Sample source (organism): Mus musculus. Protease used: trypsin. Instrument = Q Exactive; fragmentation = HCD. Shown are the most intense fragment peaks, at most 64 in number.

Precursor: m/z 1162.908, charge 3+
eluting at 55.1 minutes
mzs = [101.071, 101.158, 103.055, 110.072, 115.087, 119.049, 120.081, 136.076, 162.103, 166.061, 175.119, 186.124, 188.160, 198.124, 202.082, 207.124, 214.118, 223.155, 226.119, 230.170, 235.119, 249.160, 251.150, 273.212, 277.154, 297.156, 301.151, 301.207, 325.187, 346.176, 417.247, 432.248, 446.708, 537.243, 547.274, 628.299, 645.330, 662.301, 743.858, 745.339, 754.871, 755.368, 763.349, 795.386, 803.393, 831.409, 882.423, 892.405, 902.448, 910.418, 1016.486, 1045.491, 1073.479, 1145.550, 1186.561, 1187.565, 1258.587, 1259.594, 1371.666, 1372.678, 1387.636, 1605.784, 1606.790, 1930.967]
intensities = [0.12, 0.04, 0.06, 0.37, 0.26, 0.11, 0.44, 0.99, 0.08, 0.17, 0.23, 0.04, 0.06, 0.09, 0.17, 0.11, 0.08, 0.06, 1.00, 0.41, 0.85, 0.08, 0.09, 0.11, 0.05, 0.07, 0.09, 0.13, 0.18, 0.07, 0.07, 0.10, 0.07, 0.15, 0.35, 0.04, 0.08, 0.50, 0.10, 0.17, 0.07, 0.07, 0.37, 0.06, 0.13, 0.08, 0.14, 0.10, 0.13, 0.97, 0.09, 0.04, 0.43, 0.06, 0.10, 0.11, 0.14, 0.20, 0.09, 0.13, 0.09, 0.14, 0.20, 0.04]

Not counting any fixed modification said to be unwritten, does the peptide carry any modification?
Yes. Mods: a TMT 6/10/11-plex tag on the N-terminus.

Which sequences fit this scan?
(+229.16)-AMDDTFYLSNVAPQVPHLNQNAWNNLER
Certainty: 99%
Next best: -

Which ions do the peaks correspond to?
imm. Q (101.07); imm. H (110.07); imm. F (120.08); imm. Y (136.08); y(1) (175.12); internal NV-CO (186.12); internal PQ-CO (198.12); internal SN (202.08); internal PH-CO (207.12); internal NV (214.12); internal HL-CO (223.16); internal PQ (226.12); intact tag (230.17); internal PH (235.12); internal YL-CO (249.16); internal HL (251.15); a(1) (273.21); internal YL (277.15); internal APQ (297.16); internal SNV (301.15); b(1) (301.21); internal PQV (325.19); y(3) (417.25); b(2) (432.25); b(3) (547.27); y(5)-NH3 (628.30); y(5) (645.33); b(4) (662.30); b(5)-H2O (745.34); y(12)++ (754.87); y(12)++ 13C (755.37); b(5) (763.35); y(13)++ (803.39); y(6) (831.41); a(6) (882.42); b(6)-H2O (892.41); y(7) (902.45); b(6) (910.42); y(8) (1016.49); b(7) (1073.48); b(8) (1186.56); b(8) 13C (1187.57); y(10) (1258.59); y(10) 13C (1259.59); y(11) (1371.67); y(11) 13C (1372.68); b(10) (1387.64); y(13) (1605.78); y(13) 13C (1606.79)

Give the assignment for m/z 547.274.
Assignment for m/z 547.274: b(3), i.e. the first 3 residues (AMD), charge 1+.